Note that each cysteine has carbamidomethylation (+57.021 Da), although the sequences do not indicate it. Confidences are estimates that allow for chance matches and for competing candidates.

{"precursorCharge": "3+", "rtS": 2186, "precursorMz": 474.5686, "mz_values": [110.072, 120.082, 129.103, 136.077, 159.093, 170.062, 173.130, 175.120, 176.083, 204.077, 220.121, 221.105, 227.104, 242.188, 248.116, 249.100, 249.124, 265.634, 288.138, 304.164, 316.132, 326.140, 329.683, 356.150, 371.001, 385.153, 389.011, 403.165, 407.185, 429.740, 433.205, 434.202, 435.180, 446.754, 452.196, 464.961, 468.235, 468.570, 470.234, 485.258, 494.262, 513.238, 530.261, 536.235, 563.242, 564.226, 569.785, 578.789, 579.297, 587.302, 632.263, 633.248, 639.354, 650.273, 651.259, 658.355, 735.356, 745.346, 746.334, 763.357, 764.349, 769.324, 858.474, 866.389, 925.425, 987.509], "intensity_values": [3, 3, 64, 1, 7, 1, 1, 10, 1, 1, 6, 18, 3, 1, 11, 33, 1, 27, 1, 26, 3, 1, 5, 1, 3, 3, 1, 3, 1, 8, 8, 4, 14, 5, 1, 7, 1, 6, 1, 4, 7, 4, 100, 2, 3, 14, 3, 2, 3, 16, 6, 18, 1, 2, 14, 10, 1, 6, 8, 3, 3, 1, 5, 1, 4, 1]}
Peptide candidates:
#1 (-17.03)-QHWESLKPEER - 0.99
Modifications: cyclisation to pyroglutamate on the N-terminus
Precursor error: +7.3 ppm
Cleavages seen: 9 of 10
Species: Homo sapiens
Fragment matches:
mz,ion
110.072,immonium H
159.093,immonium W
175.120,y1
221.105,a2
227.104,internal PE
242.188,internal LK
249.100,b2
265.634,y4++
288.138,internal WE-CO
304.164,y2
316.132,internal WE
329.683,y5++
356.150,internal PEE
385.153,internal WES-H2O
403.165,internal WES
407.185,a3
429.740,y7++
433.205,y3
435.180,b3
485.258,y8-H2O++
494.262,y8++
513.238,y4-NH3
530.261,y4
564.226,b4
578.789,y9-NH3++
587.302,y9++
633.248,b5-H2O
651.259,b5
658.355,y5
746.334,b6-H2O
764.349,b6
858.474,y7
987.509,y8

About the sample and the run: The specimen is from Homo sapiens. Fragmentation by HCD.